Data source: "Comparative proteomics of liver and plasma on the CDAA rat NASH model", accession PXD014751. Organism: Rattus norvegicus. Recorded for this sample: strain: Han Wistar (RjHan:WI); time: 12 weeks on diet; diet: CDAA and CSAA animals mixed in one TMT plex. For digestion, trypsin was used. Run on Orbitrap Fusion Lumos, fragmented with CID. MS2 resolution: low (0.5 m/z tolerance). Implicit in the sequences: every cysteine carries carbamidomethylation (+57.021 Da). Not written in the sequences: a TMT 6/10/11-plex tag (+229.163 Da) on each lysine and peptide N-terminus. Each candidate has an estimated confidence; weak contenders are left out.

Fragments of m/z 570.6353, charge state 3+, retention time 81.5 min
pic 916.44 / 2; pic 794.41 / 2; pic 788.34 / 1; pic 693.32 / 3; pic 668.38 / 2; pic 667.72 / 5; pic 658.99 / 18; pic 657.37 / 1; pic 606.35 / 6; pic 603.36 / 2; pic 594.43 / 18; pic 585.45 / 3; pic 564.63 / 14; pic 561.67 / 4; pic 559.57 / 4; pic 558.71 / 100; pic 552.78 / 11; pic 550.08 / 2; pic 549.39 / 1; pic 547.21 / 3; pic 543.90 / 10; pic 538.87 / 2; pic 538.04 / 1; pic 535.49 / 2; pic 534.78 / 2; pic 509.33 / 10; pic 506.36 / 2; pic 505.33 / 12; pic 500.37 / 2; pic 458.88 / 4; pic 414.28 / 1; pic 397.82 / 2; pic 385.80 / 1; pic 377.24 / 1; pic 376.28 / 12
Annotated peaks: y1 at 376.28, y2 at 505.33, y3 at 606.35, y4 at 693.32, b3 at 547.21, b6 at 788.34, b8 at 916.44, b8++ at 458.88, b9++ at 509.33, b10++ at 552.78, b11++ at 603.36, b12++ at 667.72, b10-H2O++ at 543.90, b11-H2O++ at 594.43, b12-H2O++ at 658.99, p-H2O+++ at 564.63, y1 M+1 at 377.24, y2 M+1 at 506.36
Call: TTDPGSGATSTEK
Confidence: high, 99%
Mods: only the fixed ones
Share of listed intensity explained: 50%
Protein: Similar to RIKEN cDNA 2010011I20 (Predicted), isoform CRA_a (Fam210b, F7FD17)
Position in protein: 67-79
Species: Rattus norvegicus
Neutral mass: 1708.884 Da
Order taken from the database: T1-D3, P4-S6, G7-A8